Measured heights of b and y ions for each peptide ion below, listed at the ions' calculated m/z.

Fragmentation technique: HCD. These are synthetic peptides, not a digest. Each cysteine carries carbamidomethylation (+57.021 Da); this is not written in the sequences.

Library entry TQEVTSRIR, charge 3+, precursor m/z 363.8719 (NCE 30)
{175.119, 34} <y1>
{230.114, 14} <b2>
{266.172, 6} <y4++>
{288.203, 8} <y2>
{316.696, 28} <y5++>
{366.230, 54} <y6++>
{430.751, 100} <y7++>
{494.780, 33} <y8++>
{531.336, 2} <y4>
{632.384, 9} <y5>
{731.452, 4} <y6>

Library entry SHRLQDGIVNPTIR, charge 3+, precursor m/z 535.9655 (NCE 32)
{175.119, 12} <y1>
{225.098, 7} <b2>
{243.655, 21} <y4++>
{288.203, 2} <y2>
{311.675, 9} <b5++>
{369.188, 17} <b6++>
{381.199, 5} <b3>
{389.251, 9} <y3>
{397.699, 73} <b7++>
{454.241, 38} <b8++>
{486.303, 100} <y4>
{494.283, 2} <b4>
{503.775, 11} <b9++>
{560.797, 6} <b10++>
{600.346, 88} <y5>
{622.342, 3} <b5>
{691.399, 14} <y12++>
{699.415, 72} <y6>
{737.369, 16} <b6>
{794.390, 72} <b7>
{812.499, 5} <y7>
{869.520, 11} <y8>
{907.474, 55} <b8>
{984.547, 4} <y9>
{1006.543, 10} <b9>
{1120.586, 4} <b10>

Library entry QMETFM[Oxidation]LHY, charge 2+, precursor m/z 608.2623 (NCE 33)
{182.081, 16} <y1>
{260.106, 8} <b2>
{319.140, 100} <y2>
{363.668, 7} <y5++>
{389.149, 5} <b3>
{414.191, 3} <y6++>
{432.224, 28} <y3>
{517.725, 10} <b8++>
{579.260, 47} <y4>
{726.328, 51} <y5>
{827.376, 47} <y6>
{956.418, 38} <y7>
{1087.459, 9} <y8>

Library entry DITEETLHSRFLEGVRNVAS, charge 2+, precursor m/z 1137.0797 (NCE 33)
{229.118, 6} <b2>
{330.166, 3} <b3>
{459.209, 5} <b4>
{546.299, 6} <y5>
{588.251, 5} <b5>
{667.862, 2} <y12++>
{689.299, 6} <b6>
{702.389, 42} <y7>
{736.392, 9} <y13++>
{786.389, 5} <b13++>
{792.934, 6} <y14++>
{802.383, 3} <b7>
{814.899, 5} <b14++>
{831.432, 6} <y8>
{843.458, 33} <y15++>
{907.979, 29} <y16++>
{939.442, 8} <b8>
{942.484, 18} <b16++>
{944.516, 5} <y9>
{972.500, 5} <y17++>
{999.506, 11} <b17++>
{1023.024, 6} <y18++>
{1049.040, 11} <b18++>
{1079.566, 100} <y19++>
{1084.558, 26} <b19++>
{1091.584, 12} <y10>
{1182.575, 5} <b10>
{1247.686, 2} <y11>
{1334.718, 3} <y12>
{1442.727, 3} <b12>
{1571.770, 14} <b13>

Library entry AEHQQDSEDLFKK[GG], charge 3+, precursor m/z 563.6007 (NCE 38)
{131.081, 2} <y1++>
{201.087, 12} <b2>
{233.606, 4} <b4++>
{261.156, 77} <y1>
{297.635, 5} <b5++>
{325.205, 2} <y4++>
{338.146, 100} <b3>
{389.251, 99} <y2>
{398.665, 15} <b7++>
{463.186, 3} <b8++>
{466.204, 88} <b4>
{520.699, 7} <b9++>
{536.319, 91} <y3>
{577.241, 12} <b10++>
{594.263, 53} <b5>
{649.403, 25} <y4>
{709.290, 70} <b6>
{764.430, 33} <y5>
{796.322, 33} <b7>
{893.473, 6} <y6>
{925.365, 15} <b8>
{1040.392, 46} <b9>
{1153.476, 9} <b10>
{1300.544, 5} <b11>